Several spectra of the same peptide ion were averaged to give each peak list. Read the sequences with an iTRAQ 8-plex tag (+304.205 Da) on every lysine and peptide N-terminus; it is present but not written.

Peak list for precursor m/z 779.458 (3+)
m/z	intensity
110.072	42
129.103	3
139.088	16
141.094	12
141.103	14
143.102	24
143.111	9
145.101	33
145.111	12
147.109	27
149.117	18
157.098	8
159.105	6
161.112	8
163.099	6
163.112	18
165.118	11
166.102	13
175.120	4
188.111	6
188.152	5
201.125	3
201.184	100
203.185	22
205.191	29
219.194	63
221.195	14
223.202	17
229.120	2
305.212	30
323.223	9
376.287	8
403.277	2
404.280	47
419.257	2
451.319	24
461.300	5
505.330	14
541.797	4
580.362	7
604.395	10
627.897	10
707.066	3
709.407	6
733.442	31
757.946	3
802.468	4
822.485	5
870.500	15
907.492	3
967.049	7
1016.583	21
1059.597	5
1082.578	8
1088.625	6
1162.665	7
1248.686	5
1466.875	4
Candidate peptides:
1. VTVEHPDKLEEK [99%]
Monoisotopic mass: 2335.3515 Da | Intensity explained: 33% | Bonds covered: 10 of 11 | Protein: Maltose/maltodextrin-binding periplasmic protein (malE, P0AEX9) | Protein positions: 61-72 | Protein's organism: Escherichia coli | Residues whose order the peaks leave open: P6-D7
Assignments: 110.072 is imm. H | 305.212 is cleaved tag | 376.287 is a1 | 404.280 is b1 | 451.319 is y1 | 505.330 is b2 | 541.797 is b7^2 | 580.362 is y2 | 604.395 is b3 | 627.897 is y5^2 | 709.407 is y3 | 733.442 is b4 | 757.946 is b8^2 | 802.468 is y8^2 | 822.485 is y4 | 870.500 is b5 | 967.049 is y11^2 | 1082.578 is b7 | 1466.875 is y7

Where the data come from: Taxon: Escherichia coli. The data were collected using HCD fragmentation.